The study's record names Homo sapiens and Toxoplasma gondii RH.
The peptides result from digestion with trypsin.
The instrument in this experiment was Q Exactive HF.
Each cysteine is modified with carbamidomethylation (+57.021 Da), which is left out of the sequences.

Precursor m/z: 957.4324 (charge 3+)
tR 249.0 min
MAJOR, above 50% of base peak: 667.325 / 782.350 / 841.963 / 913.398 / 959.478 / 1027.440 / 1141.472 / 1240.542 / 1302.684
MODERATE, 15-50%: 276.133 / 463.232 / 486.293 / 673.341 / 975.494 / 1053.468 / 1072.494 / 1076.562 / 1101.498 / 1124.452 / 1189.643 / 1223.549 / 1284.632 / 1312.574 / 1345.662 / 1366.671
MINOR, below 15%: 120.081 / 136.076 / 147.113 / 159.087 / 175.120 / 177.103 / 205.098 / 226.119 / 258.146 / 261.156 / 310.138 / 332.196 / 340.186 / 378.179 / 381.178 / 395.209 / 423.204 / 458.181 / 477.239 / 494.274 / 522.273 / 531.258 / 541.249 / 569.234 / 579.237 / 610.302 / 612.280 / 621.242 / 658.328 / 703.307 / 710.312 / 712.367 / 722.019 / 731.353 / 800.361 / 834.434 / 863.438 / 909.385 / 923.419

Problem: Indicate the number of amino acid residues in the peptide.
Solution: A total of 28 residues.

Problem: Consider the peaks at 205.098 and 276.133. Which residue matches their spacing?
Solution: It works out to 71.035, which fits alanine (A) (residue mass 71.037).

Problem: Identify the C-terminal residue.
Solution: Lysine, symbol K.

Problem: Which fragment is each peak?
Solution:
mz,ion
147.113,y1
261.156,y3
332.196,y4
463.232,y5
610.302,y6
667.325,y7
782.350,y8
913.398,y9
1027.440,y10
1141.472,y11
1240.542,y12
205.098,b2
276.133,b3
423.204,b4
522.273,b5
1124.452,y11-NH3
177.103,a2
395.209,a4
494.274,a5
120.081,Imm-F
136.076,Imm-Y

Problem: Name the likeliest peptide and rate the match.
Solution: GFAFVSYDNVESAATAVNNMN[+0.9840]GFMAGGK (99%)

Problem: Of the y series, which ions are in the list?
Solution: y1, y3, y4, y5, y6, y7, y8, y9, y10, y11 and y12.

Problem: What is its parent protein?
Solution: CELF family protein, putative (BN1205_059020, A0A0F7UNU4, Toxoplasma gondii), residues 387 to 414.